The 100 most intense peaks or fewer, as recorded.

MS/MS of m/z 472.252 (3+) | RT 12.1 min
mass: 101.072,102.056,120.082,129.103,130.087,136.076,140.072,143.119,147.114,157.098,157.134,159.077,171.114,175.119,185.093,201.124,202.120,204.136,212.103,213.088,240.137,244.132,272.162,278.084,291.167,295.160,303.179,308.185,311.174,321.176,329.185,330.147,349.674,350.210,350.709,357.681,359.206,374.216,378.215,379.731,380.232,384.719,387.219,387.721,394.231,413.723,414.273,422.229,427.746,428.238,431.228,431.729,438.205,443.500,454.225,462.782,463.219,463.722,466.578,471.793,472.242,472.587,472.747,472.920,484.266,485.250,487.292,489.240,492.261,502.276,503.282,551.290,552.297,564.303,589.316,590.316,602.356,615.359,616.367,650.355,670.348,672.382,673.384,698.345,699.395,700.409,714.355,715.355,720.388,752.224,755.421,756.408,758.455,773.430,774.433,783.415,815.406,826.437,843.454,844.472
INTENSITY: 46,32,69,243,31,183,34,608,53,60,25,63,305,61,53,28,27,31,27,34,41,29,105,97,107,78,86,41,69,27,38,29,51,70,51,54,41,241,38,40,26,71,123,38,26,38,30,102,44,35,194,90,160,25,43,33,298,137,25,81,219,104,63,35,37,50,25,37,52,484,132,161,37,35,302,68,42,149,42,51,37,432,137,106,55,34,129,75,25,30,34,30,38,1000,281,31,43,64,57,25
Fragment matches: 589.316 -> y5+, 551.290 -> b4-H2O+, 387.219 -> y3-H2O+, 698.345 -> b5+, 422.229 -> b3+, 295.160 -> y5++, 350.210 -> y6-H2O++, 120.082 -> Imm-F, 590.316 -> y5+ isotope, 826.437 -> b6+, 175.119 -> y1+, 699.395 -> y6-H2O+, 492.261 -> y4+, 349.674 -> b5++, 350.709 -> y6-H2O++ isotope, 101.072 -> Imm-Q, 359.206 -> y6++, 413.723 -> b6++, 670.348 -> a5+, 552.297 -> b4-H2O+ isotope, 102.056 -> Imm-E, 394.231 -> a3+, 466.578 -> prec-NH3+++
Suggested sequence: RQHFEKPSVMR
How sure: probable, 90%
Formula: C61H99N21O16S
Theoretical neutral mass: 1413.7299 Da
Bond coverage: 5 of 10
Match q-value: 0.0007
From protein: Small ribosomal subunit protein bS21 (rpsU, A0A4P6HKP4)
Observed mass: 1413.734 Da
Residues the ladder does not order: R1-H3, F4-E5, S8-M10
Probable second peptide in the scan: AVTGIQAGAR, 2+, precursor 472.27. Ions: 171.114 -> b2+, 272.162 -> b3+, 303.179 -> y3+, 329.185 -> b4+, 374.216 -> y4+, 502.276 -> y5+, 615.359 -> y6+, 672.382 -> y7+, 773.430 -> y8+

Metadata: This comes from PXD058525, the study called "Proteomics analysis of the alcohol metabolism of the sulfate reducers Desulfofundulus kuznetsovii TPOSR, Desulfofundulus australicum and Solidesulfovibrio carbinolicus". Sample details: material: cells; genotype: wild type; treatment: electron donor: methanol; dose: 20 mM; medium: sulfate basal medium with cobalt and vitamin B12; time: mid-exponential phase. Digestion protease: trypsin. Setup: Orbitrap Exploris 480, HCD.